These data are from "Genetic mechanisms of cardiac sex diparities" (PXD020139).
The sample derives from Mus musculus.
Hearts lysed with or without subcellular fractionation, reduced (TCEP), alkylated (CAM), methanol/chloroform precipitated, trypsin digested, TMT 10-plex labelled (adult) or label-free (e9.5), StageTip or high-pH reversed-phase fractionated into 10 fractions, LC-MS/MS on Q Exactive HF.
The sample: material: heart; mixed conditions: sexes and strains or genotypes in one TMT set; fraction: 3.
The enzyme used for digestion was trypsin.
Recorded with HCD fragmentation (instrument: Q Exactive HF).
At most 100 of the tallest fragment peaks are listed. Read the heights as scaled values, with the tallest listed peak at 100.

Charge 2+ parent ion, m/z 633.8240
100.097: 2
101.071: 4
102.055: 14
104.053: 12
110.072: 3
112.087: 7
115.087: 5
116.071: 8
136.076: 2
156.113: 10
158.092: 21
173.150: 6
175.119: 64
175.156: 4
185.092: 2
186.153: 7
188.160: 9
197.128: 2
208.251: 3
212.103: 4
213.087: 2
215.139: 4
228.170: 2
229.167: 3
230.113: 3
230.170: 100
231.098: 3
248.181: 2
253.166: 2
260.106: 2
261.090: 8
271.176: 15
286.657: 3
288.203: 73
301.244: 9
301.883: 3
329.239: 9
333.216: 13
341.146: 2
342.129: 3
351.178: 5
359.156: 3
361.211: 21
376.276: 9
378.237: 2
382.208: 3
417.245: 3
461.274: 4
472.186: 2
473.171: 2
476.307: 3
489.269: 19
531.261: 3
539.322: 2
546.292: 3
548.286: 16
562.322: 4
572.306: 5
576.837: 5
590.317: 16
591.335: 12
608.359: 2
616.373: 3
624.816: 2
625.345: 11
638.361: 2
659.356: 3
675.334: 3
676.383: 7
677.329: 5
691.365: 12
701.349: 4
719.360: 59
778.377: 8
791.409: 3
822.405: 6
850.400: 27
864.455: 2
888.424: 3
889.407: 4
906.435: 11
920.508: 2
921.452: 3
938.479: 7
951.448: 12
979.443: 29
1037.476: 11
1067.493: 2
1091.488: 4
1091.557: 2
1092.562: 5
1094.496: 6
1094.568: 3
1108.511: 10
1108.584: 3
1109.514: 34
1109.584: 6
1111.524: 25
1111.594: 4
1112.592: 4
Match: [TMT6plex]-MQTEMELR (very strong)
Calculated monoisotopic mass: 1265.6311 Da
Precursor mass error: +1.9 ppm
Matched intensity: 66%
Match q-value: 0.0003
Neutral mass: 1265.633 Da
Order not fixed by the main ion series: none
Peak assignments: imm(Q) = 101.071 | imm(E) = 102.055 | imm(M) = 104.053 | imm(R-NH3) = 112.087 | y1-NH3 = 158.092 | y1 = 175.119 | internal QT-H2O = 212.103 | internal TE-H2O = 213.087 | internal QT = 230.113 | intact tag = 230.170 | internal TE = 231.098 | internal EM = 261.090 | y2-NH3 = 271.176 | y2 = 288.203 | a1 = 333.216 | internal QTE-H2O = 341.146 | internal QTE = 359.156 | b1 = 361.211 | y3 = 417.245 | a2 = 461.274 | b2 = 489.269 | y4-NH3 = 531.261 | y4 = 548.286 | a3 = 562.322 | b3-H2O = 572.306 | b3 = 590.317 | p-H2O(2+) = 624.816 | y5 = 677.329 | a4 = 691.365 | b4-H2O = 701.349 | b4 = 719.360 | y6 = 778.377 | a5 = 822.405 | b5 = 850.400 | y7-H2O = 888.424 | y7-NH3 = 889.407 | y7 = 906.435 | a6 = 951.448 | b6 = 979.443